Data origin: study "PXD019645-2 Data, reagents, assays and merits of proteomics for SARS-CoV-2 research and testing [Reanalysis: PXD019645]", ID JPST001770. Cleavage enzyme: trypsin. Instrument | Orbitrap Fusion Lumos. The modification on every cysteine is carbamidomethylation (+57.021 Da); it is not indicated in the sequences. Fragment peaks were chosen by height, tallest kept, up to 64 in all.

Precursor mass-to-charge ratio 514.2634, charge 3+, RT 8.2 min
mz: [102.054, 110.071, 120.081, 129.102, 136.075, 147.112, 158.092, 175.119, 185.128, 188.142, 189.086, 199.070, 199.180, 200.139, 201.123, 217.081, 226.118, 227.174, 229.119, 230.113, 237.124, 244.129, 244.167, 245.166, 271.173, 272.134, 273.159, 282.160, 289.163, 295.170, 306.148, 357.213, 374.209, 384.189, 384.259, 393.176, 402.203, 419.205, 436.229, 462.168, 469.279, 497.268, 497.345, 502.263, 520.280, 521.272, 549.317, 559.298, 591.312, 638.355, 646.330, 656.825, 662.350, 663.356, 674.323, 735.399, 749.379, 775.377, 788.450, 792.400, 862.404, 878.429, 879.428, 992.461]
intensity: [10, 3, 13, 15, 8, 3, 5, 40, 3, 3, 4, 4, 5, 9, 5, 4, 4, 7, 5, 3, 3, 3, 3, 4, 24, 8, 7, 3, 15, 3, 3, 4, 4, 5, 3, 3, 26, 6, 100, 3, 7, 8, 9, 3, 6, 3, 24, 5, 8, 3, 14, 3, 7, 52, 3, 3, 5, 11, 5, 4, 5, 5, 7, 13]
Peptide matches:
- LDKYAASENIFNR 99%
Precursor mass error: +0.1 ppm
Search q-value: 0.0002
Measured neutral mass: 1539.768 Da
Order not fixed by the main ion series: L1-D2
Explained peaks: 102.054 [immonium E], 120.081 [immonium F], 136.075 [immonium Y], 158.092 [y1-NH3], 175.119 [y1], 189.086 [internal SE-CO], 199.070 [internal SE-H2O], 201.123 [a2], 217.081 [internal SE], 229.119 [b2], 230.113 [internal AAS], 244.129 [internal DK], 272.134 [y2-NH3], 289.163 [y2], 357.213 [b3], 393.176 [internal YAAS], 419.205 [y3-NH3], 436.229 [y3], 502.263 [b4-H2O], 520.280 [b4], 549.317 [y4], 591.312 [b5], 646.330 [y5-NH3], 656.825 [y11(2+)], 662.350 [b6], 663.356 [y5], 749.379 [b7], 775.377 [y6-NH3], 792.400 [y6], 862.404 [y7-NH3], 878.429 [b8], 879.428 [y7], 992.461 [b9]